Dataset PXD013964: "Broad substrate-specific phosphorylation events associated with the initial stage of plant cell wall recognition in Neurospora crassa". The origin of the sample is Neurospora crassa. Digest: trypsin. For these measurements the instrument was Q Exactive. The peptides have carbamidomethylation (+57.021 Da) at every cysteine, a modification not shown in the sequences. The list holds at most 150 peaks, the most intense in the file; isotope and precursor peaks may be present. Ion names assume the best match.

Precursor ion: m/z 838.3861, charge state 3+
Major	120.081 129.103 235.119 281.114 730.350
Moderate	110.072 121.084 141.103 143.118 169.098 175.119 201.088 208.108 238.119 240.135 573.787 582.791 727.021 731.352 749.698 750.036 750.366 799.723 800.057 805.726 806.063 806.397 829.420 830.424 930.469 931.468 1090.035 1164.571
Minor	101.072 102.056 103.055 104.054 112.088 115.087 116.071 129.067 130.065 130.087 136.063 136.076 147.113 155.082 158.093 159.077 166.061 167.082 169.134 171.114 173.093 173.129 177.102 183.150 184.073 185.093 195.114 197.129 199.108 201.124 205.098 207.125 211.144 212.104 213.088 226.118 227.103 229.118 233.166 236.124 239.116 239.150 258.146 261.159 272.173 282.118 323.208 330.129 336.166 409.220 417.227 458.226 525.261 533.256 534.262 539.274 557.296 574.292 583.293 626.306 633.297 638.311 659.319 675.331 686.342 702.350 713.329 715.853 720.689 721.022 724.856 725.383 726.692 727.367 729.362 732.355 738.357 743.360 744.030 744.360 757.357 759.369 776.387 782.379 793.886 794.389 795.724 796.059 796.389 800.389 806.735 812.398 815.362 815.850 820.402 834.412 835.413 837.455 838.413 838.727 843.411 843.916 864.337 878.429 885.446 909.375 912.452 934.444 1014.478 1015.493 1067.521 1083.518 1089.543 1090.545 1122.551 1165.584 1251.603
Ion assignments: 175.119: y1 +R, 238.119: y5(2+), 633.297: y7 +SA, 730.350: y8 +P, 829.420: y9 +V, 930.469: y10 +T, 1067.521: y11 +H, 534.262: y11(2+), 1164.571: y12 +P, 582.791: y12(2+), 1089.543: y21(2+), 726.692: y21(3+), 169.098: b2 +AP, 158.093: y1-NH3, 713.329: y8-NH3, 812.398: y9-NH3, 912.452: y10-H2O, 525.261: y11-H2O(2+), 573.787: y12-H2O(2+), 638.311: y13-H2O(2+), 702.350: y14-H2O(2+), 330.129: b6-NH3(2+), 1122.551: b11-H3PO4, 1251.603: b12-H3PO4, 626.306: b12-H3PO4(2+), 743.360: b14-H3PO4(2+), 793.886: b15-H3PO4(2+), 843.411: b16-H3PO4(2+), 141.103: a2, 805.726: precursor-H3PO4(3+), 336.166: int PHT, 102.056: imm. E, 110.072: imm. H, 112.088: imm. R-NH3, 574.292: y12-H2O(2+) M+1, 583.293: y12(2+) M+1, 727.021: y21(3+) M+1, 731.352: y8 M+1, 732.355: y8 M+2, 806.063: precursor-H3PO4(3+) M+1, 806.397: precursor-H3PO4(3+) M+2, 806.735: precursor-H3PO4(3+) M+3, 830.424: y9 M+1, 843.916: b16-H3PO4(2+) M+1, 931.468: y10 M+1, 1090.035: y21(2+) M+1, 1090.545: y21(2+) M+2, 1165.584: y12 M+1
Best hit: APS[+79.9663]PSRTEGEKEPHTVPSAGGGER
Estimated confidence: 0.85
Chemical formula: C100H162N33O41P
Mass error: +0.8 ppm
Matched intensity: 41%
Cleavages seen: 10 of 23
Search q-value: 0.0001
Protein: Aminotransferase (NCU03500, F5HES1)
Residues: 485-508
Organism: Neurospora crassa
Measured neutral mass: 2512.136 Da
Order not fixed by the main ion series: A1-P2, P4-E12, S18-A19, G20-E23